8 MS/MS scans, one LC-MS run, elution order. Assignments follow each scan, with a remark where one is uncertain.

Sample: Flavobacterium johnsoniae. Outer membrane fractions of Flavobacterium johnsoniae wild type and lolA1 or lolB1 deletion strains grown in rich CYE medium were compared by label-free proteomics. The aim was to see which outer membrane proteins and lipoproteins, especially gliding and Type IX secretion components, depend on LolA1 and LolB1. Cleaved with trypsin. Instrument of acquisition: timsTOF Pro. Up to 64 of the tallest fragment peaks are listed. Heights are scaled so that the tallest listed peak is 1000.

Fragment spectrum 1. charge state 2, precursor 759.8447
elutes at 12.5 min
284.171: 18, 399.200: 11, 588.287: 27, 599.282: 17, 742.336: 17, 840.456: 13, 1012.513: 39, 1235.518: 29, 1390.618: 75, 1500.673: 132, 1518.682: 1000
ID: GGNDYGDKLAEDHK (90%)
Elemental formula: C63H95N19O25; Calculated monoisotopic mass: 1517.6746 Da; Error: +0.1 ppm; Cleavages seen: 6 of 13; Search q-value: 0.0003; Neutral mass: 1517.675 Da; Order taken from the database: G1-D4, G6-D7, K8-L9, A10-E11, H13-K14
Fragment ions:
precursor	1518.682
y9	1012.513
b12	1235.518
y10++	588.287
y2	284.171
y5	599.282
y7	840.456
y3	399.200

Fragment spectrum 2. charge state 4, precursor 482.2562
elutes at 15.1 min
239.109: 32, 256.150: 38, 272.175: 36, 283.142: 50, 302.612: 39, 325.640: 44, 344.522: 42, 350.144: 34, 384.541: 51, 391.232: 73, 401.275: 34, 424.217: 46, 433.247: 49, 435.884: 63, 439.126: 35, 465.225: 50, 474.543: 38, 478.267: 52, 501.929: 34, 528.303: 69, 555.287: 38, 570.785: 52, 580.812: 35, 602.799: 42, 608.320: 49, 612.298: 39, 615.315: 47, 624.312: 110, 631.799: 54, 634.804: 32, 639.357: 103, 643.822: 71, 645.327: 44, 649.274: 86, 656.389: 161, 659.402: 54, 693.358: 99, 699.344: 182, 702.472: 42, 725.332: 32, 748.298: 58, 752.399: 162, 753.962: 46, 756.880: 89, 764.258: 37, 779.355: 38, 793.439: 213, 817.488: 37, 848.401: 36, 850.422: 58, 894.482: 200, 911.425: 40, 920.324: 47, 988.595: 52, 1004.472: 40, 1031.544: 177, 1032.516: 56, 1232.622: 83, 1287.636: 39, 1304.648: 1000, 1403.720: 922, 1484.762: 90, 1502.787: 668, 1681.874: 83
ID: N(-nh3)LNVVVGSEHTHGAQKPR (35%) or NLN(-nh3)VVVGSEHTHGAQKPR (35%) or anything else (30%)
Neutral mass: 1924.996 Da
Fragment ions for the leading candidate:
y12	1304.648
y13	1403.720
y14	1502.787
y7	793.439
y8	894.482
y9	1031.544
y6	656.389
y11++	624.312
y6-NH3	639.357
y13-H2O++	693.358
y14-H2O	1484.762
y12-H2O++	643.822
b10	1032.516
y11-H2O++	615.315
b4	424.217
y9+++	344.522
y12-NH3	1287.636
y4-NH3++	256.150
y2	272.175

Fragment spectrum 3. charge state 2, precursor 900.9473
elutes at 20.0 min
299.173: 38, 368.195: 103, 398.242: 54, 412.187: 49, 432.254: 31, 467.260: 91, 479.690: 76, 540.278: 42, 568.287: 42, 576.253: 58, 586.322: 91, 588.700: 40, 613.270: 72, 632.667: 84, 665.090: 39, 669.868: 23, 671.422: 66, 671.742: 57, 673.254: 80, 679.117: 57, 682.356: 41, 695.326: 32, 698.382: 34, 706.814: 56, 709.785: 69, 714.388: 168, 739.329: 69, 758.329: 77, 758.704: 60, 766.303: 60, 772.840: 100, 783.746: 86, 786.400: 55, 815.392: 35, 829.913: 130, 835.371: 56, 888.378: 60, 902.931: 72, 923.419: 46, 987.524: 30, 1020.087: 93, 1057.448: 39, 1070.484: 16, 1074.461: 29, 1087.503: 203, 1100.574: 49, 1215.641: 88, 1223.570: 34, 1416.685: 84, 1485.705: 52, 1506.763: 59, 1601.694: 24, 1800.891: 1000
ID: AAGVSVTNN(deam)SGQPGGAASVR (75%) or AAGVSVTN(deam)NSGQPGGAASVR (5%) or anything else (20%)
Neutral mass: 1799.880 Da
Fragment ions for the leading candidate:
precursor	1800.891
b12	1087.503
y8	714.388
y18++	829.913
b5-H2O	368.195
b6-H2O	467.260
b7	586.322
y16-NH3	1485.705
b8-H2O	682.356
b4	299.173
b9	815.392
b14-H2O	1223.570
y4	432.254
b12-NH3	1070.484

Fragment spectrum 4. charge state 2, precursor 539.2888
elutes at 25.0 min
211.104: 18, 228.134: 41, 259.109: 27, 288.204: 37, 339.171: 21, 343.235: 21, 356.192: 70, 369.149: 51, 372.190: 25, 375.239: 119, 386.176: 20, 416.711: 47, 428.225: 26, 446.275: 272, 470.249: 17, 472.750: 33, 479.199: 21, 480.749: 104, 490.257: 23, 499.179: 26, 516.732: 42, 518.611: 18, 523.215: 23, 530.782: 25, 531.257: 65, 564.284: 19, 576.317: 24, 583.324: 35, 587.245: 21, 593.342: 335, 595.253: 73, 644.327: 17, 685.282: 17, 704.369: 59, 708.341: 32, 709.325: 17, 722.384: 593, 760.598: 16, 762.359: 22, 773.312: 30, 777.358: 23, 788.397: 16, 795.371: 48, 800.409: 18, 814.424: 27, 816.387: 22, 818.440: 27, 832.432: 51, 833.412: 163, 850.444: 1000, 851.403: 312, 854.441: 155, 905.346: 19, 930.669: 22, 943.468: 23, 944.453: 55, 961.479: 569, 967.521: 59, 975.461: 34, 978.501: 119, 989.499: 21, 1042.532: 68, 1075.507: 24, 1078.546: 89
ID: VQQEFASLR (99%)
Elemental formula: C47H76N14O15; Calculated monoisotopic mass: 1076.5615 Da; Error: +1.5 ppm; Cleavages seen: 7 of 8; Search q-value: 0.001; Neutral mass: 1076.563 Da; Order taken from the database: L8-R9
Fragment ions:
y7	850.444
y6	722.384
y8-NH3	961.479
y5	593.342
y4	446.275
y7-NH3	833.412
y3	375.239
y8	978.501
y8-H2O++	480.749
b3	356.192
y6-H2O	704.369
y7-H2O	832.432
b2	228.134
y2	288.204
precursor-NH3++	530.782
y5-NH3	576.317
b3-NH3	339.171

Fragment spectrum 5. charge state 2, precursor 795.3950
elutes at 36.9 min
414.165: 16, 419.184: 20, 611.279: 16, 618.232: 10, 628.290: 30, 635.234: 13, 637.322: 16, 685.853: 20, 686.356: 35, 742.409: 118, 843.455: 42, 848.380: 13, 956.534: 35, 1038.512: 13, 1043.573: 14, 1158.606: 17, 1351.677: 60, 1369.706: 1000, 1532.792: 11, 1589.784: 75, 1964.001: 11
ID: GYPNN(deam)SLTPIIEDR (90%) or GYPN(deam)NSLTPIIEDR (10%)
Elemental formula: C69H108N18O25; Calculated monoisotopic mass: 1588.7733 Da; Error: +1.3 ppm; Cleavages seen: 7 of 13; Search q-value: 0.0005; Neutral mass: 1588.775 Da; Order taken from the database: G1-Y2, P3-N4, P9-I11, E12-R14
Fragment ions for the leading candidate:
y12	1369.706
y6	742.409
precursor	1589.784
y12-H2O	1351.677
y7	843.455
y8	956.534
internal PNN(deam)SLT	628.290
y3	419.184
y10	1158.606
internal PNN(deam)S	414.165
y9	1043.573
b8	848.380

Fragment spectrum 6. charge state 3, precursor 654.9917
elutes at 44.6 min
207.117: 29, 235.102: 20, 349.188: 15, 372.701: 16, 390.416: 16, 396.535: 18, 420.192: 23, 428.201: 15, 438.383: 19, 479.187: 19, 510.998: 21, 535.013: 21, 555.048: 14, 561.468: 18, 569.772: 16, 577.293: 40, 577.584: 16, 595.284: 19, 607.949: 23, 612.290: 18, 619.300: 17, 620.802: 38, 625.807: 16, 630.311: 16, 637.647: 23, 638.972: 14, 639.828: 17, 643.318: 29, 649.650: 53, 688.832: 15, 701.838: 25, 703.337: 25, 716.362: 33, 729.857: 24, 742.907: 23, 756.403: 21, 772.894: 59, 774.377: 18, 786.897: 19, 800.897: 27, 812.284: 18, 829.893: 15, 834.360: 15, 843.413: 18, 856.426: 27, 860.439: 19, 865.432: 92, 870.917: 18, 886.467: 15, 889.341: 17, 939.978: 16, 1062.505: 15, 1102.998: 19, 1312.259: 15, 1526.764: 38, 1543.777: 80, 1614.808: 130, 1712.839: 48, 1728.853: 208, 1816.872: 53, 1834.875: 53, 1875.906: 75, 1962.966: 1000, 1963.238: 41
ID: SFNAILQDIQVHPVTDK with a calcium ion in place of two protons (+37.947 Da) (unlocalised) (25%) or anything else (75%)
Neutral mass: 1961.953 Da
Fragment ions:
precursor	1962.966
y15	1728.853
y14	1614.808
y13	1543.777
y16	1875.906
b16	1816.872
y13-NH3	1526.764
y15-NH3++	856.426
b14++	800.897
b4	420.192
b7-H2O	756.403
y10++	595.284

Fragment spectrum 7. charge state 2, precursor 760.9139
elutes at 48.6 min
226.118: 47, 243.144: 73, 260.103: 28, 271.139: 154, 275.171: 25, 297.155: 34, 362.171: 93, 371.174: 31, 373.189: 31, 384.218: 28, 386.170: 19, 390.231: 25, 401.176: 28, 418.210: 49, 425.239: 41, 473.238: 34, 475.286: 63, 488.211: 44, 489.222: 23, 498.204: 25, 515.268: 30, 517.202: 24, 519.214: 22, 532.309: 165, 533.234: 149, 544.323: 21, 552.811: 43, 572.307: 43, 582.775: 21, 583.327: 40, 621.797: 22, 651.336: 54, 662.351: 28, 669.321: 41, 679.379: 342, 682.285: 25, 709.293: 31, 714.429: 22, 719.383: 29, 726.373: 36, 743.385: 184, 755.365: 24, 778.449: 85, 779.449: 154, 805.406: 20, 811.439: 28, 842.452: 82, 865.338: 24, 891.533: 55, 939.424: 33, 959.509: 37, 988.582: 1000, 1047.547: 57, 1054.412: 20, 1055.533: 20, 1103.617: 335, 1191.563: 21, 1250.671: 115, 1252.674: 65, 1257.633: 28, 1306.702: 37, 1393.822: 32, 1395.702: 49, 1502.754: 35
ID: GNVFDPIVFGSIQK (99%)
Elemental formula: C71H109N17O20; Calculated monoisotopic mass: 1519.8035 Da; Error: +6.4 ppm; Cleavages seen: 9 of 13; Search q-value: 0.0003; Neutral mass: 1519.813 Da; Order taken from the database: G1-V3, S11-I12, Q13-K14
Fragment ions:
y9	988.582
y6	679.379
y10	1103.617
b7	743.385
y5	532.309
b3	271.139
b5	533.234
y11	1250.671
internal VFD	362.171
y7	778.449
b8	842.452
a3	243.144
y4	475.286
y8	891.533
b4	418.210
internal DPIV	425.239
internal FDPI	473.238
b4-NH3	401.176
y6-NH3	662.351
y2	275.171

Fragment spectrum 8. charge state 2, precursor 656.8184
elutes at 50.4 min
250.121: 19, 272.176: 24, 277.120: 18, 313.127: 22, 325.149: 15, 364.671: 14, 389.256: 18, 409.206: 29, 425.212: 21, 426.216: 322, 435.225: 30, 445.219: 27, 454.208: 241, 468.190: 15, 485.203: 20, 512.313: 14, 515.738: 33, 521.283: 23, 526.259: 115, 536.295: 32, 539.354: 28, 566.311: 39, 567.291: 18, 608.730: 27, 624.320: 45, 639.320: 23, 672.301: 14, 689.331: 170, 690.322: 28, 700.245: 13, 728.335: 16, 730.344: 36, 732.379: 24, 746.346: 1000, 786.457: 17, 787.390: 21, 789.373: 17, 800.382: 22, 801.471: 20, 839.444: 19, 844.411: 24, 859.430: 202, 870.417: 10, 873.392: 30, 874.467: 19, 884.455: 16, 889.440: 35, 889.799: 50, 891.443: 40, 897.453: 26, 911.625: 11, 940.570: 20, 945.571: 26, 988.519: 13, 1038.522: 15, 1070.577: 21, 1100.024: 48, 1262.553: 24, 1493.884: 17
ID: LN(-nh3)GWIGYTYSR (70%) or anything else (30%)
Neutral mass: 1311.622 Da
Fragment ions:
y6	746.346
a4	426.216
b4	454.208
y7	859.430
y5	689.331
y4	526.259
b6	624.320
internal IGYT	435.225
y3	425.212
b7	787.390
internal GYTY	485.203
b3-H2O	250.121
b5	567.291
y6-H2O	728.335
y5-NH3	672.301
y6-H2O++	364.671
b8-H2O	870.417